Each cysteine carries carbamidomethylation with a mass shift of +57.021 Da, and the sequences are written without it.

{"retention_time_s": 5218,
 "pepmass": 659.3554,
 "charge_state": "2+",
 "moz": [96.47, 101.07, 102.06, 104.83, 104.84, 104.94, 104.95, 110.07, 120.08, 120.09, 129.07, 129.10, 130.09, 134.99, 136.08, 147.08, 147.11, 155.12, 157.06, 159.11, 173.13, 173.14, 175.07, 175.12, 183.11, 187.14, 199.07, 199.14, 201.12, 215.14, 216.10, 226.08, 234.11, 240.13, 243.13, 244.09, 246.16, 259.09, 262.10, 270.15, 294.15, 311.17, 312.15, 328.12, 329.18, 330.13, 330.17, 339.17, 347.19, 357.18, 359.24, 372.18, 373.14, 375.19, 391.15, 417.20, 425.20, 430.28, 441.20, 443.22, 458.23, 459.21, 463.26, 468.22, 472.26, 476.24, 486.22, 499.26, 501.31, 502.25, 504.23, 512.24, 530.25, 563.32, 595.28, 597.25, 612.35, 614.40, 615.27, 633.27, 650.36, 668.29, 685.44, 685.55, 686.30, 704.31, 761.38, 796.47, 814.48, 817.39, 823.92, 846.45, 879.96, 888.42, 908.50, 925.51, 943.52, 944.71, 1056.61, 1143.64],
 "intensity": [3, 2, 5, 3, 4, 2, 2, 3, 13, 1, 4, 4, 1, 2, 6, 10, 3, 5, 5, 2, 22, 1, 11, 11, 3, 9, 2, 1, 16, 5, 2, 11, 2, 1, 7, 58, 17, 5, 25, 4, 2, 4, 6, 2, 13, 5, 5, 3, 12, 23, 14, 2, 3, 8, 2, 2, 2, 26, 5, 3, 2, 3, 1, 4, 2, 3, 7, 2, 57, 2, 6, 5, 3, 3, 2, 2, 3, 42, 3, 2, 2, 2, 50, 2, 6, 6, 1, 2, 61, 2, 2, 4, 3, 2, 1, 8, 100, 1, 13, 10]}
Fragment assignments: 943.52 [y9], 814.48 [y8], 244.09 [b3-H2O], 501.31 [y5], 685.44 [y7], 614.40 [y6], 430.28 [y4], 262.10 [b3], 357.18 [b4-H2O], 173.13 [internal-SI-CO], 246.16 [y2], 201.12 [internal-SI], 359.24 [y3], 1056.61 [y10], 347.19 [a4], 175.07 [b2], 175.12 [y1], 1143.64 [y11], 147.08 [a2], 375.19 [b4], 925.51 [y9-H2O], 486.22 [b5-H2O], 243.13 [internal-IE], 312.15 [internal-SIE-H2O], 704.31 [b7], 686.30 [b7-H2O], 504.23 [b5], 102.06 [E immonium], 330.13 [internal-EEA], 215.14 [internal-IE-CO], 330.17 [internal-SIE], 157.06 [b2-H2O], 259.09 [internal-EE], 183.11 [internal-SI-H2O], 459.21 [internal-SIEE], 615.27 [b6-H2O], 563.32 [y11-H2O++], 476.24 [a5], 443.22 [internal-IEEA], 372.18 [internal-IEE], 633.27 [b6], 817.39 [b8], 234.11 [a3], 796.47 [y8-H2O], 472.26 [y9++], 888.42 [b9], 417.20 [internal-SSIE], 650.36 [precursor-H2O++], 463.26 [y9-H2O++]
Match: SSSIEEAIAAIAR (99%)
Precursor mass error: +2.0 ppm
Intensity explained: 80%
Backbone bonds with an ion: 11 of 12
Organism: Pristionchus pacificus

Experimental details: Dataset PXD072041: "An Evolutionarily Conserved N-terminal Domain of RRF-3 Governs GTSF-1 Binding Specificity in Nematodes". The study covers Caenorhabditis briggsae and Pristionchus pacificus. Enzyme: trypsin. Instrument: Q Exactive Plus (fragmentation by HCD).